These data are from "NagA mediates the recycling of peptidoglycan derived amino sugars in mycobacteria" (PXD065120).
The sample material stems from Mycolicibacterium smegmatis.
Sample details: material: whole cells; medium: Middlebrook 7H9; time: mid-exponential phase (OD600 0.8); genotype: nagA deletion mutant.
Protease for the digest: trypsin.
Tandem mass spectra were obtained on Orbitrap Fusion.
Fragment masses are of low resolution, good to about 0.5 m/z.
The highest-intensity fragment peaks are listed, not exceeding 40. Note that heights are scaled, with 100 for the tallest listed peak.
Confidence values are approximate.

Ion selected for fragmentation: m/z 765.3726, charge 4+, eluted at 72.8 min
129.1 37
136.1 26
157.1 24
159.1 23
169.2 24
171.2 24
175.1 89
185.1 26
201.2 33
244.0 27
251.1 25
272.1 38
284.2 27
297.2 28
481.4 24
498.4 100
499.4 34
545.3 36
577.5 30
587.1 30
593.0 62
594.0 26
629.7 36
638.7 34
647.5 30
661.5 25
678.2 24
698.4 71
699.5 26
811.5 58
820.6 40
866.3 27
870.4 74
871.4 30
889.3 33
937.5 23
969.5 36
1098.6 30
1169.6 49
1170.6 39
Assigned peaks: 175.1 [y1]; 201.2 [y3++]; 498.4 [y4]; 698.4 [y6]; 870.4 [y8]; 969.5 [y9]; 1098.6 [y10]; 1169.6 [y11]; 244.0 [b3]; 297.2 [b6++]; 638.7 [b13++]; 820.6 [b16++]; 889.3 [b17++]; 593.0 [b17+++]; 157.1 [y1-H2O]; 159.1 [a2]; 811.5 [b24+++ or b16-H2O++]; 136.1 [immonium Y]; 499.4 [y4 M+1]; 699.5 [y6 M+1]; 871.4 [y8 M+1]; 1170.6 [y11 M+1]
Proposed sequence: EGGVLHAATDHMGYAEHIAEVGDAEPLLR
Match confidence: high
Molecular formula: C132H204N38O44S
Calculated monoisotopic mass: 3057.4614 Da
Matched intensity: 65%
Protein match: tRNA (guanine-N(7)-)-methyltransferase (trmB, I7G1F8)
Protein positions: 193-221
Protein's organism: Mycolicibacterium smegmatis
Neutral mass: 3057.461 Da
Stretches of unproven order: E1-G3, V4-H6, A7-G13, Y14-E16, G22-D23, A24-E25